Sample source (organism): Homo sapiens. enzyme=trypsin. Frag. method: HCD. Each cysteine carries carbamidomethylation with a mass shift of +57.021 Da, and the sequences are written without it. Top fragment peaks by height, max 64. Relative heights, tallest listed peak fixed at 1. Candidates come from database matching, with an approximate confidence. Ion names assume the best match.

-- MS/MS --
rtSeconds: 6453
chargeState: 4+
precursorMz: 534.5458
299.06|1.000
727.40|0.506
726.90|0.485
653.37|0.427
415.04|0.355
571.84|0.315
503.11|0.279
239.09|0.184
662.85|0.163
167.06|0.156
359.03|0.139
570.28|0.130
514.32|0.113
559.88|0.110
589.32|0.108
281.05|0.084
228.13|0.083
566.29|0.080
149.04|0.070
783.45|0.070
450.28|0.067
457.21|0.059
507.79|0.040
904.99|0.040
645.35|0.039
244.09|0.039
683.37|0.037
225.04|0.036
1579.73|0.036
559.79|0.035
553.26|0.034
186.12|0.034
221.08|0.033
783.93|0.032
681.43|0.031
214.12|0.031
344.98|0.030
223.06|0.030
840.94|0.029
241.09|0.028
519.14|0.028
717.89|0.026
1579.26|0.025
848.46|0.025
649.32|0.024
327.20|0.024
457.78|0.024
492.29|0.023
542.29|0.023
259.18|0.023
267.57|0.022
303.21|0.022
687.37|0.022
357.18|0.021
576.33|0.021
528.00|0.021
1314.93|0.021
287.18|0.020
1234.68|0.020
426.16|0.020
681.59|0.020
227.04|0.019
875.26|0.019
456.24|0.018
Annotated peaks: 228.13 = b2 | 303.21 = y2 | 327.20 = b3 | 357.18 = NEI internal | 457.21 = NVNE internal | 457.78 = y7 2+ | 514.32 = y8 2+ | 542.29 = a5 | 553.26 = b5-NH3 | 570.28 = b5 | 571.84 = y9 2+ | 653.37 = y10 2+ | 683.37 = b6 | 717.89 = y11-H2O 2+ | 726.90 = y11 2+ | 727.40 = y11 2+ isotope | 783.45 = y12 2+ | 904.99 = y14 2+
Interpretation: INVNEIFYDLVRQIN(deam)RK
Estimated probability: 0.55
Next best: INVNEIFYDLVRQ(deam)INRK (0.45)
Positional isomers that this scan does not fully resolve.
Observed mass: 2134.154 Da